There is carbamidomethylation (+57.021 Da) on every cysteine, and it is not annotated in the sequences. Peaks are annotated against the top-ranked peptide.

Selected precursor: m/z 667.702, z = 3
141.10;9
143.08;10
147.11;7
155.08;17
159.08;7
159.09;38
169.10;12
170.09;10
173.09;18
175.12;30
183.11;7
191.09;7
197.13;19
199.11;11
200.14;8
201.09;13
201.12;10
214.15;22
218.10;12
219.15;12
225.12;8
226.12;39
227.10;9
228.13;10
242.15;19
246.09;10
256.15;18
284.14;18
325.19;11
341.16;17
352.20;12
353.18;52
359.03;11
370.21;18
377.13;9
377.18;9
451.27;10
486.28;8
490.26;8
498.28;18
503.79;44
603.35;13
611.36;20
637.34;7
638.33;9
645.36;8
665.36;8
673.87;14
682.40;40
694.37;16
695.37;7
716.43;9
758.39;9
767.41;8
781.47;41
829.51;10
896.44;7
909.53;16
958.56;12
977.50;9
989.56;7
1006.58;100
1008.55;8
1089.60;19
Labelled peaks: 155.08 is internal-GP, 159.09 is imm(W), 175.12 is y1, 183.11 is internal-LS-H2O, 200.14 is internal-QV-CO, 201.12 is internal-LS, 214.15 is a2, 225.12 is b2-NH3, 226.12 is internal-PQ, 228.13 is internal-QV, 242.15 is b2, 256.15 is internal-PW-CO, 284.14 is internal-PW, 325.19 is internal-PQV, 341.16 is internal-WGP, 352.20 is b3-H2O, 353.18 is b3-NH3, 370.21 is b3, 451.27 is b4-H2O, 498.28 is y4, 503.79 is y9++, 611.36 is y5, 637.34 is b5-H2O, 638.33 is b5-NH3, 645.36 is y11++, 665.36 is y12-NH3++, 673.87 is y12++, 682.40 is y6, 781.47 is y7, 909.53 is y8, 977.50 is b8-H2O, 989.56 is y9-NH3, 1006.58 is y9
Hits:
#1 QLQVWGPWPQVALSHVR 99%
Modifications: none; Formula: C94H141N27O22; Matched intensity: 68%; Protein: Polyketide/non-ribosomal peptide synthetase (MXAN_2798, Q1D8K8); Position in protein: 1571-1587; Organism: Myxococcus xanthus; Observed mass: 2000.084 Da; Stretches of unproven order: Q1-L2, V4-W5, P7-W8, S14-V16
Another precursor seems to contribute: NMMELILISDR (2+), giving 246.09 is b2, 377.13 is b3, 377.18 is y3, 490.26 is y4, 603.35 is y5, 716.43 is y6, 829.51 is y7, 958.56 is y8, 1089.60 is y9

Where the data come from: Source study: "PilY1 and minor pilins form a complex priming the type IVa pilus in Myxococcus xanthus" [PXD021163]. The origin of the sample is Myxococcus xanthus DK 1622. Conditions of this sample: strain: DK1622 derivative. Digestion protease: trypsin. The instrument used was Q Exactive.